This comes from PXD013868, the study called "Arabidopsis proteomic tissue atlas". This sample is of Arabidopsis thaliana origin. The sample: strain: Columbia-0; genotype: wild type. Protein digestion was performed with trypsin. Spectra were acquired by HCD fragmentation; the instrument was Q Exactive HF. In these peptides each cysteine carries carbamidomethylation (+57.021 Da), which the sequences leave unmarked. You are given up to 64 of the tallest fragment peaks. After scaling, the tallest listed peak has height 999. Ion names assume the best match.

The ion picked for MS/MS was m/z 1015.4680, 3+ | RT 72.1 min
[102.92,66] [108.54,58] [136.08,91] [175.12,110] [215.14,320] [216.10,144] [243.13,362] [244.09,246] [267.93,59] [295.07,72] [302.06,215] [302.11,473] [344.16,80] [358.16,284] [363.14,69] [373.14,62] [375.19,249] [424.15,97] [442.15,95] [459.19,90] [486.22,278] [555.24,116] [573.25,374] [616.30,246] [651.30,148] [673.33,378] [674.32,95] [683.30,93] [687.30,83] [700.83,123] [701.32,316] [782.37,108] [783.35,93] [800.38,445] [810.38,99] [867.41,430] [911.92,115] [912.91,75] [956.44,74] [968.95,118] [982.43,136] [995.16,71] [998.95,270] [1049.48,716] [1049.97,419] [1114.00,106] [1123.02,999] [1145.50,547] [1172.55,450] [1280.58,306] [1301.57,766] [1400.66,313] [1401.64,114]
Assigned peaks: y_1 +R at 175.12 | y_6 at 616.30 | y_7 +G at 673.33 | y_8 +H at 810.38 | y_9 +G at 867.41 | y_10 +D at 982.43 | y_11 +Y at 1145.50 | y_13 +GV at 1301.57 | y_13^2 at 651.30 | y_14 +V at 1400.66 | y_14^2 at 700.83 | y_15^2 +Y at 782.37 | y_18^2 +SAT at 911.92 | y_20^2 +SS at 998.95 | y_21^2 +T at 1049.48 | y_22^2 +F at 1123.02 | y_23^2 +V at 1172.55 | y_27^2 at 1401.64 | b_2 +LE at 243.13 | b_3 +D at 358.16 | b_4 +Q at 486.22 | b_5 +S at 573.25 | b_6 +Q at 701.32 | b_7 +V at 800.38 | y_22-H2O^2 at 1114.00 | b_5-H2O at 555.24 | b_6-H2O at 683.30 | b_7-NH3 at 783.35 | a_2 at 215.14 | int(QS) at 216.10 | int(DQ) at 244.09 | int(QSQ) at 344.16 | int(EDQ) at 373.14 | int(DQSQ) at 459.19 | imm. Y at 136.08
Interpretation: LEDQSQVFTSSSATYVGVYDGHGGPEASR
Assignment confidence: 99%
Calculated mass: 3043.3795 Da
Precursor error: +0.9 ppm
Cleavages seen: 19 of 28
Measured neutral mass: 3043.382 Da